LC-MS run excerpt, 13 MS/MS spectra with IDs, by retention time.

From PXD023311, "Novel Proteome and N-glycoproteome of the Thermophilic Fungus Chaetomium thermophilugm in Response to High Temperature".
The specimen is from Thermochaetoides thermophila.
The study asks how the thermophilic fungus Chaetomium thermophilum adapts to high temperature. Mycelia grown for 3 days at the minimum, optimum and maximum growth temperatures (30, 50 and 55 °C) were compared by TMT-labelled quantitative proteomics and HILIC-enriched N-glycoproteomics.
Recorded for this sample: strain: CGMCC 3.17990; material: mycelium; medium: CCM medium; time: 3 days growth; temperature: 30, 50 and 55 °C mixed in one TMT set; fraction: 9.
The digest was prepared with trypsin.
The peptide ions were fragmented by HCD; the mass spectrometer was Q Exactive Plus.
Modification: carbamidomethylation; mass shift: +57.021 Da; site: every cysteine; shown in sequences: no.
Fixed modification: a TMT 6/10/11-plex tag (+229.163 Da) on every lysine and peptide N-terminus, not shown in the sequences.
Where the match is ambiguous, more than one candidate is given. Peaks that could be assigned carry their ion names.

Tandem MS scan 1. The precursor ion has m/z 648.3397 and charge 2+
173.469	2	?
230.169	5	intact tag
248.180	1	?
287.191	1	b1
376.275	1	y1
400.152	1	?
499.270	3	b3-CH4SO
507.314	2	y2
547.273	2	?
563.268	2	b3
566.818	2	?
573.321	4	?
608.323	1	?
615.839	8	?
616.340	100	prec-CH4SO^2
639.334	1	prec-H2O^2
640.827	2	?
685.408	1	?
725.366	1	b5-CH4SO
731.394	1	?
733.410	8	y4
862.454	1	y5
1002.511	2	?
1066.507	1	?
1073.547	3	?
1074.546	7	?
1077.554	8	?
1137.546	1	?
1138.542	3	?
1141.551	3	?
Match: GM[Oxidation]EPEMK
Conf.: 90%
Other candidates: none found
Elemental formula: C49[13C]8H96N10[15N]2O17S2 | Protein: Rab GDP dissociation inhibitor (CTHT_0029670, G0S8F2) | Residues: 286-292

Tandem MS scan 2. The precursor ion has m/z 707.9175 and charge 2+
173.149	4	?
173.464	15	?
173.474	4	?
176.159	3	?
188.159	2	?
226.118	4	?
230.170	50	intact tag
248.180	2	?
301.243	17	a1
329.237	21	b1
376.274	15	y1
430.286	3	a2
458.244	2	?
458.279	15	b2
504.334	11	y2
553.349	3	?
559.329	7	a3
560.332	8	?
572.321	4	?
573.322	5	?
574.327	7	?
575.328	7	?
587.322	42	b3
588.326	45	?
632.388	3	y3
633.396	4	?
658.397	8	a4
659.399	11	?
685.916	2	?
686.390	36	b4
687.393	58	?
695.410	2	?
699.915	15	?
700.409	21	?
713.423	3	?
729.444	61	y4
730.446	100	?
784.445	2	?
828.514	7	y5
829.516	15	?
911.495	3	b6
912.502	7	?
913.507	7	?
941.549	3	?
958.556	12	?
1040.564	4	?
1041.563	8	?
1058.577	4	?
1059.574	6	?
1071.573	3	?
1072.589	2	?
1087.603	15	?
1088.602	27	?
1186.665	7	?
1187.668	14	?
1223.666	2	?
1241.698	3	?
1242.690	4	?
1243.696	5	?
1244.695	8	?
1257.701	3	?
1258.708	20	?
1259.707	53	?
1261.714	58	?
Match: VEEVPQQK
Conf.: 99%
Other candidates: none found
Elemental formula: C57[13C]8H109N13[15N]2O19 | Protein: Nascent polypeptide-associated complex subunit alpha (CTHT_0014480, G0S1Q9) | Residues: 6-13

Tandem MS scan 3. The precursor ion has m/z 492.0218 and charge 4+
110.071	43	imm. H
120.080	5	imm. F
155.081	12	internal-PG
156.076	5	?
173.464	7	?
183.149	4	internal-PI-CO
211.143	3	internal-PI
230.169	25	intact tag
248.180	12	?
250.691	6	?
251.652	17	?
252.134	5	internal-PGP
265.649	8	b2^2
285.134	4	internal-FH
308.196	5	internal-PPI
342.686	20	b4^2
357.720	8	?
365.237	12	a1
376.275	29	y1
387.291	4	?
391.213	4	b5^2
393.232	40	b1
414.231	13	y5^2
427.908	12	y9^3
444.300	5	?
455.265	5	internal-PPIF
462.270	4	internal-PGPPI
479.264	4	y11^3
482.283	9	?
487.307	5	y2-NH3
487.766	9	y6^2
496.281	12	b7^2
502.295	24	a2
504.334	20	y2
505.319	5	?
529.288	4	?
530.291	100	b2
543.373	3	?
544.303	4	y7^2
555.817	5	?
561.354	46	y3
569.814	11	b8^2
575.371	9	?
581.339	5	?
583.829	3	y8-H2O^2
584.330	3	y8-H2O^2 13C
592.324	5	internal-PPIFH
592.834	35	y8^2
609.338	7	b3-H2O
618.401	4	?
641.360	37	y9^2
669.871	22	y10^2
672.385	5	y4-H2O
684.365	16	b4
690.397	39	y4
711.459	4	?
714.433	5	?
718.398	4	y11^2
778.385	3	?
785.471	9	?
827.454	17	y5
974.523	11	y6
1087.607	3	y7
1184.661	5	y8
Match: YHPGPPIFHEGQK
Conf.: 99%
Other candidates: none found
Elemental formula: C87[13C]8H139N21[15N]2O22 | Protein: Uncharacterized protein (CTHT_0060070, G0SEX8) | Residues: 27-39

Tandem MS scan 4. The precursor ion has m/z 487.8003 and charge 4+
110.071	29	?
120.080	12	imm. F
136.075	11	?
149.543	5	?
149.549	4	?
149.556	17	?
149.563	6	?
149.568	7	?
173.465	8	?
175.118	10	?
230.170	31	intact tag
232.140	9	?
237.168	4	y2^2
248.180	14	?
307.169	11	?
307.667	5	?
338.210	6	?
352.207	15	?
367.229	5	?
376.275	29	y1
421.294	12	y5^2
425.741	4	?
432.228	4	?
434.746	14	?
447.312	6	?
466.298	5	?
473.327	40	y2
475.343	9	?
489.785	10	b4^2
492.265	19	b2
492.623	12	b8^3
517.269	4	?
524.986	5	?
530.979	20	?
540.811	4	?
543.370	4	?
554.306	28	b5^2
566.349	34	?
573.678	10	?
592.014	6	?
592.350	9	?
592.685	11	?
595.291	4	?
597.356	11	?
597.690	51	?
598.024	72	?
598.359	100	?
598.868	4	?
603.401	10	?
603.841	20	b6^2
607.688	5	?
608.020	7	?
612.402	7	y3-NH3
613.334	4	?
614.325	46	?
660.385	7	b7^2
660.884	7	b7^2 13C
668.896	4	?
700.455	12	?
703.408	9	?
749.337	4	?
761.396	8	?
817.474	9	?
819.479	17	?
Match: FDEKEVIRPK
Conf.: 99%
Other candidates: none found
Elemental formula: C81[13C]12H153N18[15N]3O23 | Protein: Plasma membrane ATPase (CTHT_0008510, G0S027) | Residues: 21-30

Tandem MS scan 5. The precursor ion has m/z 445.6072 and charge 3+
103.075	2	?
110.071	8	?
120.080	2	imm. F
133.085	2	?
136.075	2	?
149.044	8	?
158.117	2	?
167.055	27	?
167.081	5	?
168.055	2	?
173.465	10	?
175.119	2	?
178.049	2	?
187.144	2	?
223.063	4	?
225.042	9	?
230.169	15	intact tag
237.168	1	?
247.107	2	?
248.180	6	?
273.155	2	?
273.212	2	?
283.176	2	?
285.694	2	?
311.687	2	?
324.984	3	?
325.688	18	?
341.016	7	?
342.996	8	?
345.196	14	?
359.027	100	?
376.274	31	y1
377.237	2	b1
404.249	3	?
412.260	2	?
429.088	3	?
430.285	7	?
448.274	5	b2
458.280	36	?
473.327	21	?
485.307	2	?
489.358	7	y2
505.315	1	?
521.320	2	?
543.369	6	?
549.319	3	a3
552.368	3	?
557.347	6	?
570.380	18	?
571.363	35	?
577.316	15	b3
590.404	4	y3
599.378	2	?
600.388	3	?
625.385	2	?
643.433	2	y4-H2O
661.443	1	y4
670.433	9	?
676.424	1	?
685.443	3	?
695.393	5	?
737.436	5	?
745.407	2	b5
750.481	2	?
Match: FAEPATLK
Conf.: 90%
Other candidates: none found
Elemental formula: C57[13C]8H105N11[15N]2O16 | Protein: Putative calcium ion binding protein (CTHT_0009800, G0S0F1) | Residues: 15-22

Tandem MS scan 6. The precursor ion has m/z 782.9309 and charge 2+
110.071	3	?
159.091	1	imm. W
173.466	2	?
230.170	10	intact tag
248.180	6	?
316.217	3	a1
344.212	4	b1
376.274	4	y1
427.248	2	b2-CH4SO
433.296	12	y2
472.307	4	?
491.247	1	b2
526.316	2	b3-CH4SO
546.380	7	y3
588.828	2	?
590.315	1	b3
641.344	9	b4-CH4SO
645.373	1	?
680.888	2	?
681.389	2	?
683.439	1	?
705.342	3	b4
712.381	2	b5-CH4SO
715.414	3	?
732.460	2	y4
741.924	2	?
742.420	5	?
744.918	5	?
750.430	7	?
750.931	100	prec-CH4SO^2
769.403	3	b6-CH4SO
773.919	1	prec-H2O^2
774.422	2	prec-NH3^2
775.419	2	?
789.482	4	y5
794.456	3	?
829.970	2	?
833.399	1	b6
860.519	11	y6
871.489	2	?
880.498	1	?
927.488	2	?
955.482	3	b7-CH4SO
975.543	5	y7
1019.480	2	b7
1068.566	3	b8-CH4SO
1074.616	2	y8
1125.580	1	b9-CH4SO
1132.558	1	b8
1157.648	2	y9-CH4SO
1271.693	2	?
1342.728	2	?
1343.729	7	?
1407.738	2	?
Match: NM[Oxidation]VDAGWLGK
Conf.: 99%
Other candidates: none found
Elemental formula: C64[13C]8H115N15[15N]2O19S | Protein: 3-hydroxybutyryl-CoA dehydrogenase-like protein (CTHT_0029120, G0S824) | Residues: 299-308

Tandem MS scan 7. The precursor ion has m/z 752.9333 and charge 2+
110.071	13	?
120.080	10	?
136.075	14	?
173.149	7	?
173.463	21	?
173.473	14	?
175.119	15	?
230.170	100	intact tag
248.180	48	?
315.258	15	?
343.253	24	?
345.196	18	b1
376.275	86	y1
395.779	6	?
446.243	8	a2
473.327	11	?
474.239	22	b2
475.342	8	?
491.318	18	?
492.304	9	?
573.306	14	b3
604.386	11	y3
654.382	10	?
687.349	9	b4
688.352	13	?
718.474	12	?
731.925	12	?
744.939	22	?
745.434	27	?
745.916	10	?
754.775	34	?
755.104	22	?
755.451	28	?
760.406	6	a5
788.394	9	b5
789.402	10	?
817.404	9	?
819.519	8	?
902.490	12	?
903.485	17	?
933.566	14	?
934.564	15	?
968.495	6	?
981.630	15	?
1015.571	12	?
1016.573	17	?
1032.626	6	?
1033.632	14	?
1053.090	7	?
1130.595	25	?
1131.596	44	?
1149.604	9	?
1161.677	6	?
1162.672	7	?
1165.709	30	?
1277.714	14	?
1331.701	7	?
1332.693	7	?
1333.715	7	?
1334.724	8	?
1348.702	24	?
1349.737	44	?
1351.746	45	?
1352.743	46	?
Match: DEVNTLLDK
Conf.: 90%
Other candidates: none found
Elemental formula: C60[13C]8H115N13[15N]2O22 | Protein: Elongation factor 2 (CTHT_0033570, G0S5T7) | Residues: 296-304

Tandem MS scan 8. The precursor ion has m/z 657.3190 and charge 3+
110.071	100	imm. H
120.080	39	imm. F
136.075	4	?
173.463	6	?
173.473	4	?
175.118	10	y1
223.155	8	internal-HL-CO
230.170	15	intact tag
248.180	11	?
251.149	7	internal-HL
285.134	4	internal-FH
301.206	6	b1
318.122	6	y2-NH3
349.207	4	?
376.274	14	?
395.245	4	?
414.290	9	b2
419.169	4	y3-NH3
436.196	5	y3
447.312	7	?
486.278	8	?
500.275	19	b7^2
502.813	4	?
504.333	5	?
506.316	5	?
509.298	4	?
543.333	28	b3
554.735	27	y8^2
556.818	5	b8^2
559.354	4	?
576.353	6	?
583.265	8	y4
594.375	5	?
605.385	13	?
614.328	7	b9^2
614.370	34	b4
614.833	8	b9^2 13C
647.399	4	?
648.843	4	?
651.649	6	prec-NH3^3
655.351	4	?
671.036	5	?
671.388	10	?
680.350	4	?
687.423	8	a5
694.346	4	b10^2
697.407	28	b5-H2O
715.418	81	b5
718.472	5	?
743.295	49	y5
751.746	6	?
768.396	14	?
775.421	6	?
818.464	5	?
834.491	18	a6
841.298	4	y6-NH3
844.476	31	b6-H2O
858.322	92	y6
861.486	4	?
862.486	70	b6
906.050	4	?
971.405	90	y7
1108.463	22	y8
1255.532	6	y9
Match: ALEATFHLDCFTCR
Conf.: 99%
Other candidates: none found
Elemental formula: C83[13C]4H133N22[15N]O25S2 | Protein: Putative GTPase-activating protein (CTHT_0009520, G0S0C4) | Residues: 107-120

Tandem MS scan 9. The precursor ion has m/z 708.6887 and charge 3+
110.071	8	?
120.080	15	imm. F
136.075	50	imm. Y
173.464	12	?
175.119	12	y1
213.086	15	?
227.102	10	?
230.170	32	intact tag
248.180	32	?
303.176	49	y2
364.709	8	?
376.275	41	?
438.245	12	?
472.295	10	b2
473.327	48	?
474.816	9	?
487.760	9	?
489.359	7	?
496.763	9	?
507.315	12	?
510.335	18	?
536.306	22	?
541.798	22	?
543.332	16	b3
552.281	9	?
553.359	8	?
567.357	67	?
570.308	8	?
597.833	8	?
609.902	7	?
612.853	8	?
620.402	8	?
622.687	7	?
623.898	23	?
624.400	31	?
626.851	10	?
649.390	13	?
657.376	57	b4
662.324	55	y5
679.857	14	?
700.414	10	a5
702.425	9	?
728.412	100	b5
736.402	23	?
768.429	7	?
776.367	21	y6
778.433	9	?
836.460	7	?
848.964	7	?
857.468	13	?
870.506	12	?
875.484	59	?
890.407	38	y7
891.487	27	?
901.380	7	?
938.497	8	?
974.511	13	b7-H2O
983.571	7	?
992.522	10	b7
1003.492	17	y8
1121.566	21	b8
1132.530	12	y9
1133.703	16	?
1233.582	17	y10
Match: EIANAYTELNNPFDQR
Conf.: 99%
Other candidates: none found
Elemental formula: C90[13C]4H143N24[15N]O31 | Protein: Probable lysine--tRNA ligase, cytoplasmic (CTHT_0044380, G0S934) | Residues: 511-526

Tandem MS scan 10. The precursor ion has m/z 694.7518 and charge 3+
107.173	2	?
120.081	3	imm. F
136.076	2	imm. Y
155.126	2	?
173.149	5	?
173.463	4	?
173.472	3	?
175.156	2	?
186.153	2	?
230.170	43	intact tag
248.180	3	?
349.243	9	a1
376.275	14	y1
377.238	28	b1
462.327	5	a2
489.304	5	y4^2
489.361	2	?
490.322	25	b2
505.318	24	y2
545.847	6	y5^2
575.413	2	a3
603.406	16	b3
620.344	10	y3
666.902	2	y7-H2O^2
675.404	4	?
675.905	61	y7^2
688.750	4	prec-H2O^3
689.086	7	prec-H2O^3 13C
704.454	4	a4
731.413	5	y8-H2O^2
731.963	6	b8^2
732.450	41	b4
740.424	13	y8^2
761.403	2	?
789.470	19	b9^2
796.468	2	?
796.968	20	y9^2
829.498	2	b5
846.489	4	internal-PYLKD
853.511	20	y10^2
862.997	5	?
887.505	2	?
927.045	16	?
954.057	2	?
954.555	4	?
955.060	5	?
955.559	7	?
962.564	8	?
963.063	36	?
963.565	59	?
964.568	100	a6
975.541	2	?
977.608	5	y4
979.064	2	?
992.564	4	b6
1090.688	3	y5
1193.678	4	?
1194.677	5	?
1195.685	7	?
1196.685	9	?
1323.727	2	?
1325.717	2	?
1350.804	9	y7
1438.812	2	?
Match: FIIEPYLKDEK
Conf.: 99%
Other candidates: none found
Elemental formula: C91[13C]12H163N16[15N]3O25 | Protein: Xaa-Pro aminopeptidase (CTHT_0021370, G0S3I4) | Residues: 404-414

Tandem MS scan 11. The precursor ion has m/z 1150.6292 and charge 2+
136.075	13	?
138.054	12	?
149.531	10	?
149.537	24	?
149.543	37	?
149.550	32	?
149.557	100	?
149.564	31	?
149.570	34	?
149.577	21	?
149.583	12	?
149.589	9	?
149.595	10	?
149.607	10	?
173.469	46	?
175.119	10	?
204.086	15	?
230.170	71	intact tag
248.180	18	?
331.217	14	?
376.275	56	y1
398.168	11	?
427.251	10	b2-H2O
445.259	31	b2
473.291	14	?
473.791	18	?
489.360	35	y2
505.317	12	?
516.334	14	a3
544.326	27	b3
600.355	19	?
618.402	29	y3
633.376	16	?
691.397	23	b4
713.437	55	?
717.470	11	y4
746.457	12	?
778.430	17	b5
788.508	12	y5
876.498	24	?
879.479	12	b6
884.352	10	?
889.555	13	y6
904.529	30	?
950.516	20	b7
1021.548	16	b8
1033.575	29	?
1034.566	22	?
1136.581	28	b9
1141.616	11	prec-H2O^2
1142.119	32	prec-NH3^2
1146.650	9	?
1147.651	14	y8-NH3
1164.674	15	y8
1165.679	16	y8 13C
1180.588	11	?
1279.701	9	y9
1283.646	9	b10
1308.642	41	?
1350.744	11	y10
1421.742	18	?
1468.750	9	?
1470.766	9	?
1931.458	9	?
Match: SQVFSTAADFQTAVEIK
Conf.: 99%
Other candidates: none found
Elemental formula: C98[13C]8H168N22[15N]2O32 | Protein: Iron-sulfur cluster biogenesis chaperone, mitochondrial (CTHT_0033740, G0S5V3) | Residues: 457-473

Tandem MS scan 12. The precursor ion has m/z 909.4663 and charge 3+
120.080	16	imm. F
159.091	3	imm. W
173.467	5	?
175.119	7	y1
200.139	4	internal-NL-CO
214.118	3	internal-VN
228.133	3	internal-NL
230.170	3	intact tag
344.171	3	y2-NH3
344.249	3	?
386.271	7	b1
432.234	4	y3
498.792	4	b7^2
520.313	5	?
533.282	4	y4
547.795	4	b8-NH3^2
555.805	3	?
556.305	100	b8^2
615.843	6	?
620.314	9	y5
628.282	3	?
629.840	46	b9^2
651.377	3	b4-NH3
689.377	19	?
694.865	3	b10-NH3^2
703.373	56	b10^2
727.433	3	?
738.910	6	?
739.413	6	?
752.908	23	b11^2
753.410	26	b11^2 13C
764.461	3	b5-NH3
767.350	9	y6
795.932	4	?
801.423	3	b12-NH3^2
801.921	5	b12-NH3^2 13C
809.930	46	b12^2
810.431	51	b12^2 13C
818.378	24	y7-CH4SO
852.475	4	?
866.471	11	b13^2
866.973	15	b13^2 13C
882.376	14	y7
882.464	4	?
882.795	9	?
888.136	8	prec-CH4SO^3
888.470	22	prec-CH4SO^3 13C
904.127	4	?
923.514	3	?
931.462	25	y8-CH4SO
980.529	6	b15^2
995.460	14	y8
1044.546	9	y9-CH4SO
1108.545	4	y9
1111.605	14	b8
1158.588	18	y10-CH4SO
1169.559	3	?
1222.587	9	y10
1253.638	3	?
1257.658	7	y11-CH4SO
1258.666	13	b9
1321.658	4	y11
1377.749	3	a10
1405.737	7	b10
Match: RPGQLTNDFFVNLLDM[Oxidation]STAWR
Conf.: 99%
Other candidates: none found
Elemental formula: C119[13C]4H189N32[15N]O35S | Protein: Catalase-peroxidase (katG, G0SFS6) | Residues: 631-651

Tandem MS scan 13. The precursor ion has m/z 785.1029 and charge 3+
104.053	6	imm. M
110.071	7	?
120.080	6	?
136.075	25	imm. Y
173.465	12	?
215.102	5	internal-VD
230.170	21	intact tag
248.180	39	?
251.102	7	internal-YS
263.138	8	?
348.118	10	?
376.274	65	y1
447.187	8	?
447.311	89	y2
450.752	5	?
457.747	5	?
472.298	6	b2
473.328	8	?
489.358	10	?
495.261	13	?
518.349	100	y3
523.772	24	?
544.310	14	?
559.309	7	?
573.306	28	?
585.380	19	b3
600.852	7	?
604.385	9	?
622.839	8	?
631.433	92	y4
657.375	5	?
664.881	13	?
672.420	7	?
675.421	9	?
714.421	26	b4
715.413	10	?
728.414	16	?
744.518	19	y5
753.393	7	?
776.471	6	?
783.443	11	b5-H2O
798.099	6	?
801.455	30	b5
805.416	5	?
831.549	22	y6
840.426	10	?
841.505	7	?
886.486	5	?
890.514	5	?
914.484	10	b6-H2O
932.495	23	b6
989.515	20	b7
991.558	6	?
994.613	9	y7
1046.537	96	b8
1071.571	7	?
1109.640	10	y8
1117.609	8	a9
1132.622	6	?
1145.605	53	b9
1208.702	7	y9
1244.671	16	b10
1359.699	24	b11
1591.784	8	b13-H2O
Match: ELIESMGGVVDYSILAAK
Conf.: 99%
Other candidates: none found
Elemental formula: C100[13C]8H179N21[15N]2O32S | Protein: Large ribosomal subunit protein uL2m (CTHT_0009980, G0S0G9) | Residues: 194-211